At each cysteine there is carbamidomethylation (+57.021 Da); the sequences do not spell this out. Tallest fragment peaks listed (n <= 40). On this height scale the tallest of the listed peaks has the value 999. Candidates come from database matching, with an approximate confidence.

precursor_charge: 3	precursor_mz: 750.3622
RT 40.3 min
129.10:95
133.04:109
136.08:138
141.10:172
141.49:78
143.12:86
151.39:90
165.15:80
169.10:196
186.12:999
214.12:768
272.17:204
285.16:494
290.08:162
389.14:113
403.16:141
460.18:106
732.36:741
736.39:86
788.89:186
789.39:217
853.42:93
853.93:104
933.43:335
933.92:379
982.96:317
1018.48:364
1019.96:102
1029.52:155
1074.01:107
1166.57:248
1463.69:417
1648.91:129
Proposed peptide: NVAVCELPAEHGDCQLAIPR
Posterior probability: 90%
Elemental formula: C94H153N29O31S2
Calculated monoisotopic mass: 2248.0729 Da
Backbone bonds with an ion: 9 of 19
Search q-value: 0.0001
Neutral mass: 2248.065 Da
Order not shown by the fragments: N1-V2, P8-E10, G12-I18, P19-R20
Explained peaks: 186.12 a2; 214.12 b2; 732.36 y13²⁺; 285.16 b3; 1463.69 y13; 1018.48 y18²⁺; 933.43 y16²⁺; 982.96 y17²⁺; 1166.57 y10; 789.39 y14²⁺ M+1; 272.17 y2; 169.10 PA internal; 788.89 y14²⁺; 141.10 PA-CO internal; 290.08 CE internal; 1029.52 y9; 403.16 CEL internal; 133.04 imm C(cam); 460.18 AVCE internal; 853.42 y15²⁺

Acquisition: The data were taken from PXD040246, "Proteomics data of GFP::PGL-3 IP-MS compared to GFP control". Material from Caenorhabditis elegans was analysed. The protease here was trypsin. Instrument: Orbitrap Exploris 480, HCD.